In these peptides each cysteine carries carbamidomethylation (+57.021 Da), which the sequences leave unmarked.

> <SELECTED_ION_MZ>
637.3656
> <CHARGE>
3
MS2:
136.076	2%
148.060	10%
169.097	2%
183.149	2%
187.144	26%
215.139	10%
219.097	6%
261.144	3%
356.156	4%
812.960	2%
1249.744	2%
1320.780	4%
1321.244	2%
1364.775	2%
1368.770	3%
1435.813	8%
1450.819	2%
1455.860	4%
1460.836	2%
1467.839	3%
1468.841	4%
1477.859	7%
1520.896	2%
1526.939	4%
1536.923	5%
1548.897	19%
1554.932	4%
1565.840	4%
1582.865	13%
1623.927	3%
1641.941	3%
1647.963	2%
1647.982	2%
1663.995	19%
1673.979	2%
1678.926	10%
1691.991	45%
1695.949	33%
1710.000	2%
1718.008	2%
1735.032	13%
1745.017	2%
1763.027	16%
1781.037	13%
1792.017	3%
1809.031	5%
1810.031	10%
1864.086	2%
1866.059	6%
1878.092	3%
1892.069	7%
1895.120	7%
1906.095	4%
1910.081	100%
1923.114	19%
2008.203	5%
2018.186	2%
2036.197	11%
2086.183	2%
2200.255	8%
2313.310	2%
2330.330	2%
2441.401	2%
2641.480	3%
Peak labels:
y1+ +E: 148.060
y2+ +A: 219.097
y3+ +H: 356.156
y12+: 1368.770
y13+ +V: 1467.839
y14+ +D: 1582.865
y15+ +I: 1695.949
y16+ +L: 1809.031
b2+ +TL: 215.139
b13+: 1455.860
b14+ +V: 1554.932
b15+ +H: 1691.991
b16+ +A: 1763.027
y13-NH3+: 1450.819
y14-NH3+: 1565.840
y15-NH3+: 1678.926
y16-NH3+: 1792.017
b14-H2O+: 1536.923
b15-H2O+: 1673.979
b16-H2O+: 1745.017
a2+: 187.144
a14+: 1526.939
a15+: 1663.995
a16+: 1735.032
parent+: 1910.081
y13+ 13C: 1468.841
y16+ 13C: 1810.031
Candidates: {"TLIDVARTSLRTKVHAE": "99%"}
Chemical formula: C82H144N26O26
Bonds covered: 9 of 16
Protein match: T-complex protein 1 subunit zeta (CCT6A, P40227)
Protein positions: 147-163
Protein's organism: Homo sapiens
Order taken from the database: A6-K13

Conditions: The analysed material came from Homo sapiens. Sample conditions: strain: HEK 293T cells (expression host); material: purified recombinant Sgk3 protein; extract: GluC digest. Enzymatic digestion was performed using Glu-C. Instrument: Q Exactive. Peaks come from MaxQuant's processed lists, in which most multiply charged fragments are given as 1+.